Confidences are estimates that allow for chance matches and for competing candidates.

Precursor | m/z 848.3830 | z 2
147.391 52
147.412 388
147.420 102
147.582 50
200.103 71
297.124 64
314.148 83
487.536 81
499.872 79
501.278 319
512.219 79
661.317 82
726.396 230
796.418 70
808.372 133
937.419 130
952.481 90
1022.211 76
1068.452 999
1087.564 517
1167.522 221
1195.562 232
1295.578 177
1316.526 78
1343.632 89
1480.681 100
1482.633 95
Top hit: SQGGAQVMEFC(cam)PAGTR
Confidence in the match: 0.99
Modified residues: carbamidomethylation on C11 | Formula: C69H110N22O24S2 | Calculated mass: 1694.7505 Da | Error: +0.6 ppm | Intensity explained: 49% | Bonds covered: 8 of 15 | Neutral mass: 1694.751 Da | Residues the ladder does not order: S1-Q2, G3-A5, P12-R16
Peak identities: int. AQ (200.103); y5+ (501.278); b6-NH3+ (512.219); y6+ (661.317); y7+ (808.372); y8+ (937.419); y9+ (1068.452); y10+ (1167.522); y11+ (1295.578); y14+ (1480.681)

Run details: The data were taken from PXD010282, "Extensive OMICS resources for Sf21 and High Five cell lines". Organisms in this study: Spodoptera frugiperda and Trichoplusia ni. The sample: strain: High Five; material: cells; extract: tryptic peptides, high pH reversed-phase prefractionated; method: MaxQuant Andromeda peak list, HCD FTMS. The protease used was trypsin. Fragment m/z values are singly charged equivalents where a charge could be assigned, and as recorded otherwise.